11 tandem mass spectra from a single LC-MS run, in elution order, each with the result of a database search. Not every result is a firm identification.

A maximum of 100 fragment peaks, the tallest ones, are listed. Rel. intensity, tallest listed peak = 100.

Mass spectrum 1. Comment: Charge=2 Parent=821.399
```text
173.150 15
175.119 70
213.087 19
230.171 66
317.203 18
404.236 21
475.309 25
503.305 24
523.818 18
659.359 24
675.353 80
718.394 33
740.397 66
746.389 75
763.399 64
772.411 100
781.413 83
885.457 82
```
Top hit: [TMT6plex]-SSVSS[Phospho]PANLNNSR
Assignment confidence: likely
Close rivals: [TMT6plex]-SSVS[Phospho]SPANLNNSR, long shot
Ion assignments for the first candidate: y1 at 175.119, tag ion at 230.171, b1 at 317.203, b2 at 404.236, a3 at 475.309, b3 at 503.305, b5-H3PO4 at 659.359, prec-H3PO4(2+) at 772.411, y8 at 885.457

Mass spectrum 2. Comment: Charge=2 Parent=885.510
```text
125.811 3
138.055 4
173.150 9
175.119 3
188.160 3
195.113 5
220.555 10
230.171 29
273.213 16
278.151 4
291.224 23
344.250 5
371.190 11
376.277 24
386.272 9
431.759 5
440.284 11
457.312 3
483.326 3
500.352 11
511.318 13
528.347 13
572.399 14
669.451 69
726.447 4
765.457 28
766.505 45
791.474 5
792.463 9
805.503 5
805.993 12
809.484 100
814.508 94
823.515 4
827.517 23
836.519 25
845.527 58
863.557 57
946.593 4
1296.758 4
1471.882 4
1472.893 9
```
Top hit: [TMT6plex]-RAAPTT[Phospho]PPPPVK[TMT6plex]
Assignment confidence: near certain
Ion assignments: int(PP) at 195.113, tag ion at 230.171, y1 at 376.277, b1 at 386.272, b2-NH3 at 440.284, b2 at 457.312, a3 at 500.352, b3-NH3 at 511.318, b3 at 528.347, y3 at 572.399, y4 at 669.451, b5 at 726.447, y5 at 766.505, b6-H3PO4 at 809.484, prec-H3PO4(2+) at 836.519, y6 at 863.557, y7-H3PO4 at 946.593, b11-H3PO4 at 1296.758

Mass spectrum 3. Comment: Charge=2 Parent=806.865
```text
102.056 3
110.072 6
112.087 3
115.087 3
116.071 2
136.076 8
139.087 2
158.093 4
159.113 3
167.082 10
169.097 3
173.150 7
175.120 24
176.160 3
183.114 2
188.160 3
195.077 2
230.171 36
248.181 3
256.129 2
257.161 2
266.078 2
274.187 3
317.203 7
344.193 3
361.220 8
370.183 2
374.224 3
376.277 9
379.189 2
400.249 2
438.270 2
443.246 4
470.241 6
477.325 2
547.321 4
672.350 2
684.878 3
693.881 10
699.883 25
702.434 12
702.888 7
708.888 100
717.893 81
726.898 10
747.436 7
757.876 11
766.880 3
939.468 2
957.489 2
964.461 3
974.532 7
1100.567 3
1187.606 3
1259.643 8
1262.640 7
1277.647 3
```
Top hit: [TMT6plex]-SGS[Phospho]TGS[Phospho]SLSVSVR
Assignment confidence: toss-up
Close rivals: [TMT6plex]-SGS[Phospho]T[Phospho]GSSLSVSVR, long shot
Ion assignments for the first candidate: Imm-R-NH3 at 112.087, y1-NH3 at 158.093, y1 at 175.120, tag ion at 230.171, y2-NH3 at 257.161, y2 at 274.187, b1 at 317.203, y3-NH3 at 344.193, y3 at 361.220, b2 at 374.224, b3-H3PO4 at 443.246, y5 at 547.321, y7 at 747.436, prec-H3PO4(2+) at 757.876, y10-H3PO4 at 974.532

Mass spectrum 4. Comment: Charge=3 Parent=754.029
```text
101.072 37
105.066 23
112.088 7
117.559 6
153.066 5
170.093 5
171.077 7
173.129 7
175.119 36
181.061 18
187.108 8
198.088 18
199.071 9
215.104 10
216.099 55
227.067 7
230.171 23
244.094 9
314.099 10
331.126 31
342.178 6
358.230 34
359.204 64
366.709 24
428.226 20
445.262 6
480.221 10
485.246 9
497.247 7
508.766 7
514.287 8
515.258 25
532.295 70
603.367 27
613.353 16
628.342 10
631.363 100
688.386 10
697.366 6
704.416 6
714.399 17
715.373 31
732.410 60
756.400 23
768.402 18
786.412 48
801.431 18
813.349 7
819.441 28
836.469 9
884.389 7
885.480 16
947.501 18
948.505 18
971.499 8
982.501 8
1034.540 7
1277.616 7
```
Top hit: [TMT6plex]-QSSVTSQSQDVASLSS[Phospho]PSR
Assignment confidence: very likely
Ion assignments: Imm-Q at 101.072, Imm-R-NH3 at 112.088, y1 at 175.119, int(SV) at 187.108, int(SQ-H2O) at 198.088, int(DV) at 215.104, int(SQ) at 216.099, tag ion at 230.171, int(QD) at 244.094, int(SQD) at 331.126, y3-NH3 at 342.178, b1 at 358.230, y3 at 359.204, b2 at 445.262, b3-H2O at 514.287, b3 at 532.295, a4 at 603.367, b4-H2O at 613.353, y6-H3PO4 at 628.342, b4 at 631.363, a5 at 704.416, b5-H2O at 714.399, b5 at 732.410, y8-H3PO4 at 786.412, b6-H2O at 801.431, y7 at 813.349, b6 at 819.441, y8 at 884.389, y9-H3PO4 at 885.480, b7 at 947.501, b7 13C at 948.505, b8 at 1034.540, b10 at 1277.616

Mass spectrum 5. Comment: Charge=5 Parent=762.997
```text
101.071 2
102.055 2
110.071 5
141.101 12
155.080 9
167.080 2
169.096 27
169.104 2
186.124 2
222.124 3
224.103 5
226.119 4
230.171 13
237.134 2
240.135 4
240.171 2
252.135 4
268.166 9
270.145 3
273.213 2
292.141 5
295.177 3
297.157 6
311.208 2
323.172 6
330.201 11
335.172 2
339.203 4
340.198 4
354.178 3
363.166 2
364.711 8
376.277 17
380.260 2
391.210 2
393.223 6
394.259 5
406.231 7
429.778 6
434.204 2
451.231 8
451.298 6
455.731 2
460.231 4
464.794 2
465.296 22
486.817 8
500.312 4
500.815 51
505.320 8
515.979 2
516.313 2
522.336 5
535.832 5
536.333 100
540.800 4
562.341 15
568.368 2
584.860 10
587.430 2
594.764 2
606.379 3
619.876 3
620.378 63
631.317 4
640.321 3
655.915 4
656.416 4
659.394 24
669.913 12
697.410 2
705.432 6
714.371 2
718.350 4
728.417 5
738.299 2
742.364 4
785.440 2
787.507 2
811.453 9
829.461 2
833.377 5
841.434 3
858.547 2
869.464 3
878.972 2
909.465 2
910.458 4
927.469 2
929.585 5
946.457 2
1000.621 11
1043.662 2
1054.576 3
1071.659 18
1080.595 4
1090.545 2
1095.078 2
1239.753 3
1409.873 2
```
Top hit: [TMT6plex]-K[TMT6plex]AEAAAAPAVAPGPAQPGHVS[Phospho]PTPATTS[Phospho]PGEK[TMT6plex]
Assignment confidence: toss-up
Close rivals: [TMT6plex]-K[TMT6plex]AEAAAAPAVAPGPAQPGHVSPT[Phospho]PATTS[Phospho]PGEK[TMT6plex], long shot; [TMT6plex]-K[TMT6plex]AEAAAAPAVAPGPAQPGHVSPTPAT[Phospho]TS[Phospho]PGEK[TMT6plex], long shot
Ion assignments for the first candidate: Imm-Q at 101.071, Imm-E at 102.055, Imm-H at 110.071, int(AP-CO) at 141.101, int(PG) at 155.080, int(AP) at 169.096, int(QP) at 226.119, tag ion at 230.171, int(HV) at 237.134, int(AAP) at 240.135, int(PGP) at 252.135, int(PAV) at 268.166, int(TPA) at 270.145, int(PGH) at 292.141, int(PAQ) at 297.157, int(APGP) at 323.172, y4(2+) at 330.201, int(APAV) at 339.203, int(GPAQ) at 354.178, y5-H3PO4(2+) at 364.711, y1 at 376.277, int(PGHV) at 391.210, b3(2+) at 394.259, b4(2+) at 429.778, int(PGPAQ) at 451.231, b5(2+) at 465.296, b6(2+) at 500.815, y2 at 505.320, b7(2+) at 536.333, y3 at 562.341, b8(2+) at 584.860, b1 at 587.430, b9(2+) at 620.378, y4 at 659.394, b10(2+) at 669.913, b11(2+) at 705.432, y5-H3PO4 at 728.417, b3 at 787.507, y6-H3PO4 at 829.461, b4 at 858.547, b5 at 929.585, b6 at 1000.621, a7 at 1043.662, b7 at 1071.659, b9 at 1239.753

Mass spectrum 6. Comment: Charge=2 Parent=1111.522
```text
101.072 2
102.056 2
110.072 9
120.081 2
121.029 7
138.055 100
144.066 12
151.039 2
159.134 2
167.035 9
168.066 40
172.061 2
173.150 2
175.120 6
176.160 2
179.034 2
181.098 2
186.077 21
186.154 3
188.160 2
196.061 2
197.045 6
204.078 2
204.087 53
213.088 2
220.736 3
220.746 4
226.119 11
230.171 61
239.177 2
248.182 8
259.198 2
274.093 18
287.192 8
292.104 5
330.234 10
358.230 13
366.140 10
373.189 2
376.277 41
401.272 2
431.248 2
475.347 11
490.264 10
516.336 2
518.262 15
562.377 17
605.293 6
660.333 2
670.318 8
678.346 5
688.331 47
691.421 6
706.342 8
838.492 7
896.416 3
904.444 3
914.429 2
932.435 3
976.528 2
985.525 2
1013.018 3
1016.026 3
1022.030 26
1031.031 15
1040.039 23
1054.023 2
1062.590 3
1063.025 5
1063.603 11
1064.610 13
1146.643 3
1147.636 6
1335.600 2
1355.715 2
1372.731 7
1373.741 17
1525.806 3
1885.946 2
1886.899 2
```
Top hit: [TMT6plex]-GAC[Carbamidomethyl]ST[Phospho]PEM[Oxidation]PQFESVK[TMT6plex]
Assignment confidence: near certain
Ion assignments: Imm-Q at 101.072, Imm-E at 102.056, Imm-F at 120.081, tag ion at 230.171, a1 at 259.198, b1 at 287.192, a2 at 330.234, b2 at 358.230, int(PQF) at 373.189, y1 at 376.277, y2 at 475.347, a3 at 490.264, b3 at 518.262, y3 at 562.377, b4 at 605.293, b5-H3PO4 at 688.331, y4 at 691.421, y5 at 838.492, b7-H3PO4 at 914.429, y7 at 1063.603, y7 13C at 1064.610, y8-CH4SO at 1146.643, y10-CH4SO at 1372.731

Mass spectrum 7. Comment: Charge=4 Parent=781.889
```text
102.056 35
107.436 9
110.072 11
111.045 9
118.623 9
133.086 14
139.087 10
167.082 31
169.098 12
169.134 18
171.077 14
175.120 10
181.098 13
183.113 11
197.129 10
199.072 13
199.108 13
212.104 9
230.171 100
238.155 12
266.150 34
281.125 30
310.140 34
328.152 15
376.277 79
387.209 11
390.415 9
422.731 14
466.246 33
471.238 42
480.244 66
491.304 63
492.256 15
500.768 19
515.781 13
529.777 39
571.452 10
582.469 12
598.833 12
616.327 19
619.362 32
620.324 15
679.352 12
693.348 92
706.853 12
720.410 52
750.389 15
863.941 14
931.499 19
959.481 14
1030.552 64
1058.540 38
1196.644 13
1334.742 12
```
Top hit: [TMT6plex]-RDDGQASVPTEISGTSPVS[Phospho]PNTQDK[TMT6plex]
Assignment confidence: very likely
Ion assignments: Imm-E at 102.056, int(VP-CO) at 169.134, int(PT-H2O) at 181.098, int(VP) at 197.129, int(PT) at 199.108, int(PN) at 212.104, tag ion at 230.171, int(PTE-H2O) at 310.140, int(PTE) at 328.152, y1 at 376.277, b7-H2O(2+) at 471.238, b7(2+) at 480.244, y2 at 491.304, y7-H3PO4(2+) at 500.768, b8(2+) at 529.777, y9-H3PO4(2+) at 598.833, b3 at 616.327, y3 at 619.362, b11(2+) at 693.348, y4 at 720.410, y6 at 931.499, b7 at 959.481, a8 at 1030.552, b8 at 1058.540, y9-H3PO4 at 1196.644

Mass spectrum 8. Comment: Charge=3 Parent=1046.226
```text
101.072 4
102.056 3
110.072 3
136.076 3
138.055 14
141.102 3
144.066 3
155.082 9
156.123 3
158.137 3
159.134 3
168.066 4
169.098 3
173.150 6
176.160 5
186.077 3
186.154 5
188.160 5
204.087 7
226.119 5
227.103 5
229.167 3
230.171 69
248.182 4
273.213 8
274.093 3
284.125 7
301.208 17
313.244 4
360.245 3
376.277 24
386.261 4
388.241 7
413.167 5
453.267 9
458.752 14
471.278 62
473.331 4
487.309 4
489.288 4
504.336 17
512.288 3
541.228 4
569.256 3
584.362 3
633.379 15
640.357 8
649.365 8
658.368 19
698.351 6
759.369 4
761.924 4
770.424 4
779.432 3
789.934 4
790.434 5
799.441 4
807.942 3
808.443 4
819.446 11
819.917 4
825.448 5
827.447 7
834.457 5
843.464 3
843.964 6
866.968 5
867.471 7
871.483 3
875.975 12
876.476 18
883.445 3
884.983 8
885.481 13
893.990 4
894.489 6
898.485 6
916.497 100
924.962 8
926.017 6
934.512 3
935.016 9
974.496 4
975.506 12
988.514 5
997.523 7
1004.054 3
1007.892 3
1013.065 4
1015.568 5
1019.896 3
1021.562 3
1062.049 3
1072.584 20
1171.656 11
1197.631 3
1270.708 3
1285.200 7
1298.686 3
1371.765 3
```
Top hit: [TMT6plex]-AST[Phospho]PK[TMT6plex]EQDLEGATVVGVPGEEQK[TMT6plex]
Assignment confidence: very likely
Ion assignments: Imm-Q at 101.072, Imm-E at 102.056, int(PG) at 155.082, tag ion at 230.171, a1 at 273.213, int(PGE) at 284.125, b1 at 301.208, a2 at 360.245, y1 at 376.277, b2 at 388.241, int(PGEE) at 413.167, y6(2+) at 458.752, b3-H3PO4 at 471.278, y2-NH3 at 487.309, y2 at 504.336, b5(2+) at 512.288, int(PGEEQ) at 541.228, b3 at 569.256, int(PK[TMT6plex]E) at 584.362, y3 at 633.379, b8-H3PO4(2+) at 649.365, b8(2+) at 698.351, b10-H3PO4(2+) at 770.424, y5 at 819.446, int(PK[TMT6plex]EQD) at 827.447, b12-H3PO4(2+) at 834.457, y15(2+) at 871.483, b12(2+) at 883.445, b13-H3PO4(2+) at 884.983, b13-H3PO4(2+) 13C at 885.481, y6-H2O at 898.485, y6 at 916.497, b13-H2O(2+) at 924.962, b14-H3PO4(2+) at 934.512, b14-H2O(2+) at 974.496, y7 at 1015.568, y8 at 1072.584, y9 at 1171.656, y11 at 1371.765

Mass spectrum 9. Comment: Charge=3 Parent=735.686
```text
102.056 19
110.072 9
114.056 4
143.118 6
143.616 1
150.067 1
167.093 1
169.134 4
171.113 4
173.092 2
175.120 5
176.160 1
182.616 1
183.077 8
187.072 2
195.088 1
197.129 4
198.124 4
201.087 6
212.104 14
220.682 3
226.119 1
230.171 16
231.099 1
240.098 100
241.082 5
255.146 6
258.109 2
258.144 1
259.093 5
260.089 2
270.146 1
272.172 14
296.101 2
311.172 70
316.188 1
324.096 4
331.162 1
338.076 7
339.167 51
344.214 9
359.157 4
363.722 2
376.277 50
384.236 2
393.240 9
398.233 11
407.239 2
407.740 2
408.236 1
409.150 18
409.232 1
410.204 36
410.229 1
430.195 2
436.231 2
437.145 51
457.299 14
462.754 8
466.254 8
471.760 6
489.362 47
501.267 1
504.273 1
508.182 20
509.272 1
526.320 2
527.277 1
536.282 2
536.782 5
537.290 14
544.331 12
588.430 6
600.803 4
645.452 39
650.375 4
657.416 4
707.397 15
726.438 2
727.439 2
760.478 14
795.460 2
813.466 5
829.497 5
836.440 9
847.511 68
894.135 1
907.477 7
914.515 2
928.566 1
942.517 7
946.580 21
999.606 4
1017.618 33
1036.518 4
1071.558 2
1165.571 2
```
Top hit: [TMT6plex]-NISLS[Phospho]SEEEAEGLAGHPR
Assignment confidence: very likely
Close rivals: [TMT6plex]-NISLSS[Phospho]EEEAEGLAGHPR, long shot
Ion assignments for the first candidate: Imm-E at 102.056, Imm-H at 110.072, y1 at 175.120, tag ion at 230.171, y2-NH3 at 255.146, y2 at 272.172, b1 at 344.214, y3 at 409.232, b2 at 457.299, y4 at 466.254, b3-H2O at 526.320, y5 at 537.290, b3 at 544.331, y6 at 650.375, b4 at 657.416, y7 at 707.397, b5-H3PO4 at 726.438, b6-H3PO4 at 813.466, y8 at 836.440, y9 at 907.477, b7-H3PO4 at 942.517, y10 at 1036.518, b8-H3PO4 at 1071.558, y11 at 1165.571

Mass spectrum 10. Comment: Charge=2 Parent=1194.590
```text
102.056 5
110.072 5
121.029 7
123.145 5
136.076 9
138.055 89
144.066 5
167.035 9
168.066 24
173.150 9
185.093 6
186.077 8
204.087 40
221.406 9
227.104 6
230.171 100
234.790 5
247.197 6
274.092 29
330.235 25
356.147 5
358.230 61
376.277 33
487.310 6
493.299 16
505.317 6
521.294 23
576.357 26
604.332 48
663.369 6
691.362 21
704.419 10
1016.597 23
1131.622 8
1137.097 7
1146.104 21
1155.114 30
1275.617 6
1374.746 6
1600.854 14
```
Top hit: [TMT6plex]-QYT[Phospho]SPEEIDAQLQAEK[TMT6plex]
Assignment confidence: likely
Close rivals: [TMT6plex]-QYTS[Phospho]PEEIDAQLQAEK[TMT6plex], long shot
Ion assignments for the first candidate: Imm-E at 102.056, Imm-Y at 136.076, int(SP) at 185.093, int(PE) at 227.104, tag ion at 230.171, a1 at 330.235, int(PEE) at 356.147, b1 at 358.230, y1 at 376.277, y2-H2O at 487.310, a2 at 493.299, y2 at 505.317, b2 at 521.294, y3 at 576.357, b3-H3PO4 at 604.332, b4-H3PO4 at 691.362, y4 at 704.419, y7 at 1016.597, y8 at 1131.622

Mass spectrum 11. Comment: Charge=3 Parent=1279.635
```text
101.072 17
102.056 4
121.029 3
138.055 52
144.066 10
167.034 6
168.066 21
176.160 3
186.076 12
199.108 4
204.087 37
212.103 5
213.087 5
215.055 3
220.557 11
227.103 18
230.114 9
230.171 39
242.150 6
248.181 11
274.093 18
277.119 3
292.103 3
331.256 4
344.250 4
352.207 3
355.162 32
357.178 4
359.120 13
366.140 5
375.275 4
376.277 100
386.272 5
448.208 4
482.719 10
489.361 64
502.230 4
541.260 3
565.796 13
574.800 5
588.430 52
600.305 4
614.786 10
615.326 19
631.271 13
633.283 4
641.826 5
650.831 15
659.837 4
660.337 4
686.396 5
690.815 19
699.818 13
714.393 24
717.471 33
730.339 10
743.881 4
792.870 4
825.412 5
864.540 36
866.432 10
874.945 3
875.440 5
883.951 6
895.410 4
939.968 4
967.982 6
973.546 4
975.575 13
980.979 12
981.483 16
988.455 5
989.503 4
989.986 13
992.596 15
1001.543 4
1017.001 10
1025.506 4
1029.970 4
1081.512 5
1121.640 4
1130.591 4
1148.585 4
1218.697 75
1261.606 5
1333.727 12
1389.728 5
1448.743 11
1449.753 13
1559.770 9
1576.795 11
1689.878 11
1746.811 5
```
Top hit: [TMT6plex]-RC[Carbamidomethyl]S[Phospho]VTSVESTVSSGTQTAIQDDPEQFEVIK[TMT6plex]
Assignment confidence: very likely
Close rivals: [TMT6plex]-RC[Carbamidomethyl]SVT[Phospho]SVESTVSSGTQTAIQDDPEQFEVIK[TMT6plex], long shot
Ion assignments for the first candidate: Imm-Q at 101.072, Imm-E at 102.056, int(PE-CO) at 199.108, int(TQ-H2O) at 212.103, int(DP) at 213.087, int(PE) at 227.103, int(TQ) at 230.114, tag ion at 230.171, int(IQ) at 242.150, int(FE) at 277.119, int(PEQ) at 355.162, int(IQD) at 357.178, int(QDD) at 359.120, y1 at 376.277, b1 at 386.272, b5-H2O(2+) at 448.208, y2 at 489.361, int(PEQF) at 502.230, b7-H2O(2+) at 541.260, b8-H3PO4(2+) at 565.796, y3 at 588.430, b8(2+) at 614.786, b3-H3PO4 at 615.326, int(PEQFE) at 631.271, b10-H3PO4(2+) at 659.837, b10-H3PO4(2+) 13C at 660.337, b10-H2O(2+) at 699.818, b4-H3PO4 at 714.393, y4 at 717.471, int(PEQFEV) at 730.339, b12-H2O(2+) at 792.870, y5 at 864.540, b15-H3PO4(2+) at 875.440, b5-H2O at 895.410, y6-NH3 at 975.575, b16(2+) at 988.455, b17-H3PO4(2+) at 989.986, y6 at 992.596, b7-H3PO4 at 1001.543, b18-H3PO4(2+) at 1025.506, b17-H2O(2+) at 1029.970, b7-H2O at 1081.512, y7 at 1121.640, b8-H3PO4 at 1130.591, y8 at 1218.697, y9 at 1333.727, y10 at 1448.743, y10 13C at 1449.753, y11-NH3 at 1559.770, y11 at 1576.795, y12 at 1689.878, b14 at 1746.811

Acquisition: In terms of species, the sample is from Mus musculus. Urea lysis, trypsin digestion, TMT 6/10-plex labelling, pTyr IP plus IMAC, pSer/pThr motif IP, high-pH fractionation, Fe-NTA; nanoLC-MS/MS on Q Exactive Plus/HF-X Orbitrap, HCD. Experimental condition: method: TMT labelled, phosphopeptide enrichment, LC-MS/MS. enzyme=trypsin. MS/MS fragmentation: HCD.